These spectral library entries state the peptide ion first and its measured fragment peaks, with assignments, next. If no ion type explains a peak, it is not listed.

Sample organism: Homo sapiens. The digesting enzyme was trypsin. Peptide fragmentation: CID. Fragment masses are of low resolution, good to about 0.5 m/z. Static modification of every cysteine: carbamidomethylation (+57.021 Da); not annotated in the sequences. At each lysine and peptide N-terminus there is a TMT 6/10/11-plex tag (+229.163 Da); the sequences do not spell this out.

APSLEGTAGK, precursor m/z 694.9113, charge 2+
273.13 <10> "a1" | 301.28 <29> "b1" |
376.21 <60> "y1" | 377.20 <9> "y1 M+1" |
433.26 <35> "y2" | 485.28 <7> "b3" |
504.36 <11> "y3" | 598.24 <10> "b4" |
605.24 <8> "y4" | 685.95 <100> "precursor-H2O²⁺" |
727.36 <15> "b5" | 784.52 <6> "b6" |
791.28 <12> "y6" | 956.41 <7> "b8" |
1088.59 <64> "y9"
Confidence: very strong